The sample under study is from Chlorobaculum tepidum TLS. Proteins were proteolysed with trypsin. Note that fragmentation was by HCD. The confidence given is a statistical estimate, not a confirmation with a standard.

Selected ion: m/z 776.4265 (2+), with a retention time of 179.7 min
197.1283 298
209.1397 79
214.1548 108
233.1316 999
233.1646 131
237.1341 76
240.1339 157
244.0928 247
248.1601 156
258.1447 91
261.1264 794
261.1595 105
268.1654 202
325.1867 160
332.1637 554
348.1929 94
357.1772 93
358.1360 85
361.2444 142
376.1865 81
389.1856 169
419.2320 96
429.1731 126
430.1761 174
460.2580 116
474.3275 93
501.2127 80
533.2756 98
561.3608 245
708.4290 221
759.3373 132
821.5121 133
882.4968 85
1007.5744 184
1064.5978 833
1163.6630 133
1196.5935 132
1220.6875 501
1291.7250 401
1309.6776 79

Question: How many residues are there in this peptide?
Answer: Its length is 15 residues.

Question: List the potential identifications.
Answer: {"M[+15.9949]LAGVGGELFSLLTK": "near certain, 99%"}

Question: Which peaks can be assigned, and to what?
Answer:
* 233.1316 = a2+
* 1064.5978 = y10+
* 261.1264 = b2+
* 332.1637 = b3+
* 1220.6875 = y12+
* 1291.7250 = y13+
* 197.1283 = b2-CH4SO+
* 244.0928 = GGE internal
* 561.3608 = y5+
* 708.4290 = y6+
* 268.1654 = b3-CH4SO+
* 1007.5744 = y9+
* 389.1856 = b4+
* 325.1867 = b4-CH4SO+
* 248.1601 = y2+
* 361.2444 = y3+
* 821.5121 = y7+
* 1163.6630 = y11+
* 233.1646 = LF-CO internal
* 261.1595 = LF internal
* 348.1929 = LFS internal
* 357.1772 = GGEL internal
* 474.3275 = y4+

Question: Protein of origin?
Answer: Dihydroflavonol 4-reductase family (CT1931, Q8KB60), residues 274 to 288.

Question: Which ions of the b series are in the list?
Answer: b2, b3 and b4.

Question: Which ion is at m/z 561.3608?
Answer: It is y5+ at m/z 561.3608: the last 5 residues (SLLTK), charge 1+.

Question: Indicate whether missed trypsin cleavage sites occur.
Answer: There are none.